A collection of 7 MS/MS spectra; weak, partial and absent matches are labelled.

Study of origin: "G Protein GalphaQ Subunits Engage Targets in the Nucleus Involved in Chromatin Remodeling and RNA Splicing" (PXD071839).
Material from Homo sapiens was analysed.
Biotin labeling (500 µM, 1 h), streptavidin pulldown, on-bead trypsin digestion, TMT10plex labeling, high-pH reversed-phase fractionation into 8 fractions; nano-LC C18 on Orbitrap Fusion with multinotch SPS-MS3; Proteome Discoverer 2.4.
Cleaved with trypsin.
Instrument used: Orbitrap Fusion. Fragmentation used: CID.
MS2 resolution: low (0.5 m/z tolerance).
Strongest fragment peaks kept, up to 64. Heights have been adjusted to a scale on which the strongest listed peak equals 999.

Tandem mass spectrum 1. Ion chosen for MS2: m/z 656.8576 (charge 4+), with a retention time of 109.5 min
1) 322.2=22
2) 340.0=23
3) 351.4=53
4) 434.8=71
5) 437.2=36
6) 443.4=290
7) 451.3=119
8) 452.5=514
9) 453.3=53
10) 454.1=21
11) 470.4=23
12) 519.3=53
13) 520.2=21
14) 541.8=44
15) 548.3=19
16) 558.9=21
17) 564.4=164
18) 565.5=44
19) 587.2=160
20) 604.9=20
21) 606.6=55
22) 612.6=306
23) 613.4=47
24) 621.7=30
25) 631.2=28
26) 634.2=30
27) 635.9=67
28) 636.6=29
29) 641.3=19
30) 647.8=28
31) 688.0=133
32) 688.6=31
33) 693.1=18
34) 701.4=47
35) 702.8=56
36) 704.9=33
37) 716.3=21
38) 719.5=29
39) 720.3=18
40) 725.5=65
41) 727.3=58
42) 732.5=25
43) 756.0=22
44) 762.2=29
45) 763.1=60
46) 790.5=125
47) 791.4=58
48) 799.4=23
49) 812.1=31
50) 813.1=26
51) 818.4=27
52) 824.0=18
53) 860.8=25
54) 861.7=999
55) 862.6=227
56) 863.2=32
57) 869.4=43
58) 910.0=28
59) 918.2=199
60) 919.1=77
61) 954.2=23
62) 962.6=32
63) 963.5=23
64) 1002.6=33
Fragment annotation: nothing assigned
Suggested sequence: no confident match

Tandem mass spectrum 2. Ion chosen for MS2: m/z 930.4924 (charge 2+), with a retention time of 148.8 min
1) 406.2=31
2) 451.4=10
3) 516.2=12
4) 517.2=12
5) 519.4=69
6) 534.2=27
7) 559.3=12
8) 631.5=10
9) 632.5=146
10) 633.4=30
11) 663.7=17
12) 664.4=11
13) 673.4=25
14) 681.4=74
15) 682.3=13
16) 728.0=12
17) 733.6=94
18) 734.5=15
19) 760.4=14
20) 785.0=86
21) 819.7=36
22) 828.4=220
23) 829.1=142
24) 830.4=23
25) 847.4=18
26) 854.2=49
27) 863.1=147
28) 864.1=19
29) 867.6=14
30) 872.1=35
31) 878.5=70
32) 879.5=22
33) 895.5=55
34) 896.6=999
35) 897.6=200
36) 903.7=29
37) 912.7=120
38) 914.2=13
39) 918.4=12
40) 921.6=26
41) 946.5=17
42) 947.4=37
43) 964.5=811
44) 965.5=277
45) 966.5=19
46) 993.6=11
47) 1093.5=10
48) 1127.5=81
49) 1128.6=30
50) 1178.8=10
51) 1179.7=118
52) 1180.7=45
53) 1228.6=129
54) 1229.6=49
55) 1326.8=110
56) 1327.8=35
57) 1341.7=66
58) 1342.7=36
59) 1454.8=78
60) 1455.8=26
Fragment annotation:
| m/z | ion |
|---|---|
| 534.2 | y5 |
| 681.4 | y6 |
| 964.5 | y8 |
| 1127.5 | y9 |
| 1228.6 | y10 |
| 1341.7 | y11 |
| 519.4 | b2 |
| 632.5 | b3 |
| 733.6 | b4 |
| 896.6 | b5 |
| 1179.7 | b7 |
| 1326.8 | b8 |
| 946.5 | y8-H2O |
| 947.4 | y8-NH3 |
| 878.5 | b5-H2O |
| 921.6 | precursor-H2O++ |
| 633.4 | b3 M+1 |
| 682.3 | y6 M+1 |
| 734.5 | b4 M+1 |
| 897.6 | b5 M+1 |
| 965.5 | y8 M+1 |
| 1128.6 | y9 M+1 |
| 1180.7 | b7 M+1 |
| 1229.6 | y10 M+1 |
| 1327.8 | b8 M+1 |
| 1342.7 | y11 M+1 |
Suggested sequence: [TMTpro]-TIITYPWFQNSSV (prob. 99%)
Mods: a TMTpro tag on the N-terminus; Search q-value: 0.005; Order taken from the database: T1-I2, P6-W7, Q9-V13

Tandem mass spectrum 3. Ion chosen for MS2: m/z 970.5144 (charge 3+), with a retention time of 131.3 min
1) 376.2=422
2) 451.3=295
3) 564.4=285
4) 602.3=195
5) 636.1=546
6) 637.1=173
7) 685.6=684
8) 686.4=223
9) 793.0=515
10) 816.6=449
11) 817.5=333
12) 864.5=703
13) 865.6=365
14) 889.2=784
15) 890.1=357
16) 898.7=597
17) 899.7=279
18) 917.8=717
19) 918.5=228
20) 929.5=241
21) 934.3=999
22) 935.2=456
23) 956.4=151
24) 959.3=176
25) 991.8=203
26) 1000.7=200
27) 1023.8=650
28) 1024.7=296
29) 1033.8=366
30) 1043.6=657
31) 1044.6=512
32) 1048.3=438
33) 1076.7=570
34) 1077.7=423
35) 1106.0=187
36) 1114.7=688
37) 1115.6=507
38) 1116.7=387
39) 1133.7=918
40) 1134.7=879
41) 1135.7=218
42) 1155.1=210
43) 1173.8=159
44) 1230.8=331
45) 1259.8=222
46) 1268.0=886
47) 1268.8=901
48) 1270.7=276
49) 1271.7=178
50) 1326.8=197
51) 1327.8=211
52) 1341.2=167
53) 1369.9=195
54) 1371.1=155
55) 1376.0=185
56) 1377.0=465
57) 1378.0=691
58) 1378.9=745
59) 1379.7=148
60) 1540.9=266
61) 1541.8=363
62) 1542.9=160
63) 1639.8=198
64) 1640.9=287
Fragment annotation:
| m/z | ion |
|---|---|
| 451.3 | y1 |
| 564.4 | y2 |
| 864.5 | y4 |
| 1076.7 | y6 |
| 1133.7 | y7 |
| 1270.7 | y8 |
| 636.1 | y8++ |
| 1369.9 | y9 |
| 685.6 | y9++ |
| 898.7 | y13++ |
| 934.3 | y14++ |
| 1155.1 | y18++ |
| 1268.0 | y20++ |
| 376.2 | b1 |
| 602.3 | b3 |
| 816.6 | b5 |
| 929.5 | b6 |
| 1043.6 | b7 |
| 1114.7 | b8 |
| 1326.8 | b10 |
| 1540.9 | b12 |
| 1639.8 | b13 |
| 889.2 | b14++ |
| 917.8 | b15++ |
| 1023.8 | b17++ |
| 1173.8 | b19++ |
| 865.6 | y4 M+1 |
| 1044.6 | b7 M+1 |
| 1077.7 | y6 M+1 |
| 1115.6 | b8 M+1 |
| 1271.7 | y8 M+1 |
| 1371.1 | y9 M+1 |
Suggested sequence: [TMTpro]-APEVN[Deamidated]LNAPDVDVHGPDWNLK[TMTpro] (prob. 80%); [TMTpro]-APEVNLN[Deamidated]APDVDVHGPDWNLK[TMTpro] (prob. 15%)
Same sequence; the site is what is uncertain.
Source protein: Neuroblast differentiation-associated protein AHNAK (AHNAK, Q09666); Position in protein: 3453-3473; Protein's organism: Homo sapiens

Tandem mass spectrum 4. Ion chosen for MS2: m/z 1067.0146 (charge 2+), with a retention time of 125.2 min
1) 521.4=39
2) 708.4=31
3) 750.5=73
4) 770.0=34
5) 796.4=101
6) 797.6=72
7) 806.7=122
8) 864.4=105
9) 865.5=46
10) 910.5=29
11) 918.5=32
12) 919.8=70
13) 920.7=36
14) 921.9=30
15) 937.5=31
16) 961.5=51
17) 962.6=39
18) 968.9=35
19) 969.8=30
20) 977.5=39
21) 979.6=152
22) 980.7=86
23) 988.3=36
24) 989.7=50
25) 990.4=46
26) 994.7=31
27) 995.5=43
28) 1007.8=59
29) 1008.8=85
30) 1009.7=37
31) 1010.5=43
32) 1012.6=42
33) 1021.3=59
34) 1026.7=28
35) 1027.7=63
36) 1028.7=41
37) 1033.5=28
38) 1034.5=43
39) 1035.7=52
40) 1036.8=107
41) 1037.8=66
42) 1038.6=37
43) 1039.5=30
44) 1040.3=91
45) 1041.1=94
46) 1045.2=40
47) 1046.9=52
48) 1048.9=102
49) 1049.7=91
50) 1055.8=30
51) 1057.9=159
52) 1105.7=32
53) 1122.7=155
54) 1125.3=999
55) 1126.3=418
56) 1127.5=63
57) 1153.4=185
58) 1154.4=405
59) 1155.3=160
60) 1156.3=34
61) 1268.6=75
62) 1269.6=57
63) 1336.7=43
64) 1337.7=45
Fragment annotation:
| m/z | ion |
|---|---|
| 708.4 | y6 |
| 864.4 | y7 |
| 979.6 | y8 |
| 1336.7 | y11 |
| 806.7 | y13++ |
| 521.4 | b2 |
| 796.4 | b4 |
| 1153.4 | b7 |
| 1268.6 | b8 |
| 961.5 | y8-H2O |
| 1010.5 | a6 |
| 865.5 | y7 M+1 |
| 980.7 | y8 M+1 |
| 1269.6 | b8 M+1 |
| 1337.7 | y11 M+1 |
Suggested sequence: [TMTpro]-TDC[Carbamidomethyl]DIEDDRLAAMFR with an M+1 precursor (prob. 80%)

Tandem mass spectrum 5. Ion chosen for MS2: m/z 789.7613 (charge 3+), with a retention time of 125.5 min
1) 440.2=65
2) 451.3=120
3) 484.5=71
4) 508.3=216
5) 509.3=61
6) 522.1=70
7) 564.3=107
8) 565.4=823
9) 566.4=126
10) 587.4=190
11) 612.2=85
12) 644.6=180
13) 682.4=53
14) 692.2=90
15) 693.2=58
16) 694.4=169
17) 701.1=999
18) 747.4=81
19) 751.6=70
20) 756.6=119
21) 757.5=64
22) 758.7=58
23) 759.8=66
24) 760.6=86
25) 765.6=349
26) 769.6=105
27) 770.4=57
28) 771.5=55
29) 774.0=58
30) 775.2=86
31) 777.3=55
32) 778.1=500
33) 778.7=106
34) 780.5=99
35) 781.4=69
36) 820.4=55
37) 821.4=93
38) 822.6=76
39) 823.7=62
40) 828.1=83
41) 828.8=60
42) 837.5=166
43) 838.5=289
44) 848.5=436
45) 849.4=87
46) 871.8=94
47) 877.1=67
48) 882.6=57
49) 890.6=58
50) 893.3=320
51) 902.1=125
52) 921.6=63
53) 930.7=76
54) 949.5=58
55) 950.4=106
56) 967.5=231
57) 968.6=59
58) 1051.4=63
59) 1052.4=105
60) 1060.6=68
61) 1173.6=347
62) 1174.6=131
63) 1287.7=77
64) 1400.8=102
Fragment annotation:
| m/z | ion |
|---|---|
| 451.3 | y1 |
| 508.3 | y2 |
| 694.4 | y3 |
| 838.5 | y5 |
| 967.5 | y6 |
| 484.5 | y6++ |
| 760.6 | y11++ |
| 747.4 | b4 |
| 848.5 | b5 |
| 1060.6 | b7 |
| 1173.6 | b8 |
| 587.4 | b8++ |
| 1287.7 | b9 |
| 644.6 | b9++ |
| 1400.8 | b10 |
| 701.1 | b10++ |
| 765.6 | b11++ |
| 837.5 | b13++ |
| 930.7 | b14++ |
| 821.4 | y5-NH3 |
| 949.5 | y6-H2O |
| 751.6 | y11-H2O++ |
| 692.2 | b10-H2O++ |
| 756.6 | b11-H2O++ |
| 921.6 | b14-H2O++ |
| 950.4 | y6-NH3 or b15-H2O++ |
| 509.3 | y2 M+1 |
| 849.4 | b5 M+1 |
| 968.6 | y6 M+1 |
| 1174.6 | b8 M+1 |
Suggested sequence: [TMTpro]-VDIDTPDINIEGSE[Carbamidomethyl]GK[TMTpro] (prob. 70%)

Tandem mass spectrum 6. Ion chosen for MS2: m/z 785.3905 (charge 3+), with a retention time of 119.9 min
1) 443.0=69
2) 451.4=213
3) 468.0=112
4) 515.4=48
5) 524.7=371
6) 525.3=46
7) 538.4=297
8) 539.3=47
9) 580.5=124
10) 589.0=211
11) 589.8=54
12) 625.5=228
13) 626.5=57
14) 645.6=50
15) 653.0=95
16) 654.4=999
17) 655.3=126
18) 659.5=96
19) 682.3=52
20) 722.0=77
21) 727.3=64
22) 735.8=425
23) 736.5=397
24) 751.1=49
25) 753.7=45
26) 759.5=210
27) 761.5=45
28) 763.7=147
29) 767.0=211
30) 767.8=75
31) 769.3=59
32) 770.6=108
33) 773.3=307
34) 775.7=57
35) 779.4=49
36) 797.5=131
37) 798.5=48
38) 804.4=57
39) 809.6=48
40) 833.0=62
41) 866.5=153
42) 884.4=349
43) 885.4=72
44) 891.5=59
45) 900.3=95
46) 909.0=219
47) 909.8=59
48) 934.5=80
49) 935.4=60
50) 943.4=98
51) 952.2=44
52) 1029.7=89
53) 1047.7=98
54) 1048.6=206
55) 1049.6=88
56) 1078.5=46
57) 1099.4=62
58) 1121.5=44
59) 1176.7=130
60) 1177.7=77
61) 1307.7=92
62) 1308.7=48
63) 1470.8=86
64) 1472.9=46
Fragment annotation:
| m/z | ion |
|---|---|
| 451.4 | y1 |
| 538.4 | y2 |
| 625.5 | y3 |
| 682.3 | y4 |
| 797.5 | y5 |
| 884.4 | y6 |
| 443.0 | y6++ |
| 1047.7 | y7 |
| 833.0 | y12++ |
| 804.4 | b5 |
| 1048.6 | b7 |
| 1176.7 | b8 |
| 589.0 | b8++ |
| 1307.7 | b9 |
| 1470.8 | b10 |
| 735.8 | b10++ |
| 909.0 | b14++ |
| 866.5 | y6-H2O |
| 767.0 | y11-H2O++ |
| 770.6 | b11-H2O++ |
| 943.4 | b15-H2O++ |
| 524.7 | y7++ or b7++ |
| 539.3 | y2 M+1 |
| 626.5 | y3 M+1 |
| 798.5 | y5 M+1 |
| 885.4 | y6 M+1 |
| 1049.6 | b7 M+1 |
| 1177.7 | b8 M+1 |
| 1308.7 | b9 M+1 |
Suggested sequence: [TMTpro]-QGAENMIQMYSN[Deamidated]GSSK[TMTpro] (prob. 98%)
Mods: a TMTpro tag on the N-terminus, deamidation on N12 and a TMTpro tag on K16; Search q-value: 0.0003; Source protein: Serine/threonine-protein kinase N2 (PKN2, Q16513); Position in protein: 153-168; Protein's organism: Homo sapiens; Order taken from the database: Q1-E4, M6-I7

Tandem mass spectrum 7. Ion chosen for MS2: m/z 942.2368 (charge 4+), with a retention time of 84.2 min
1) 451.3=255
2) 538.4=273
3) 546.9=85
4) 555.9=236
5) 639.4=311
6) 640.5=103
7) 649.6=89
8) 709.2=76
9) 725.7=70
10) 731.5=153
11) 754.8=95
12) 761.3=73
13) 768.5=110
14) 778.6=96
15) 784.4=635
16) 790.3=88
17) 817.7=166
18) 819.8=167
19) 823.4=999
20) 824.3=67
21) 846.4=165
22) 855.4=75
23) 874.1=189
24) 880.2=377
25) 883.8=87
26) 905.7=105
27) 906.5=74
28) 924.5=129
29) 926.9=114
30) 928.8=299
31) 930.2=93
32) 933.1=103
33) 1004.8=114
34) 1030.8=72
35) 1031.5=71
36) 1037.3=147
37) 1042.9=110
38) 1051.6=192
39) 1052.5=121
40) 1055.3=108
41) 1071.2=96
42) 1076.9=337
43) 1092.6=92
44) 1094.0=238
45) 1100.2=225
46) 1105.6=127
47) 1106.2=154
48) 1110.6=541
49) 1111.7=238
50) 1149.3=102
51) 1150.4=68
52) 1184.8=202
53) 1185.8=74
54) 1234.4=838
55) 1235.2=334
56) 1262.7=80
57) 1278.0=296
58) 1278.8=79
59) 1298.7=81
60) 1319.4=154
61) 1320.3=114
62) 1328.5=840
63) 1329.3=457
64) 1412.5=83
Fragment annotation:
| m/z | ion |
|---|---|
| 451.3 | y1 |
| 538.4 | y2 |
| 639.4 | y3 |
| 768.5 | y4 |
| 855.4 | y5 |
| 1110.6 | y8 |
| 555.9 | y8++ |
| 1298.7 | y10 |
| 778.6 | y13++ |
| 905.7 | y21+++ |
| 649.6 | b3 |
| 1106.2 | b14++ |
| 1234.4 | b17++ |
| 1278.0 | b18++ |
| 1328.5 | b19++ |
| 924.5 | y6-H2O |
| 1092.6 | y8-H2O |
| 640.5 | y3 M+1 |
| 1111.7 | y8 M+1 |
Suggested sequence: [TMTpro]-C[Carbamidomethyl]IAC[Carbamidomethyl]QN[Deamidated]PGK[TMTpro]QNQTTSAVSTPASSETSK[TMTpro] (prob. 30%); [TMTpro]-C[Carbamidomethyl]IAC[Carbamidomethyl]QNPGK[TMTpro]QNQTTSAVSTPASSETSK[TMTpro] with an M+1 precursor (prob. 25%); [TMTpro]-C[Carbamidomethyl]IAC[Carbamidomethyl]QNPGK[TMTpro]QN[Deamidated]QTTSAVSTPASSETSK[TMTpro] (prob. 15%); [TMTpro]-C[Carbamidomethyl]IAC[Carbamidomethyl]Q[Deamidated]NPGK[TMTpro]QNQTTSAVSTPASSETSK[TMTpro] (prob. 10%)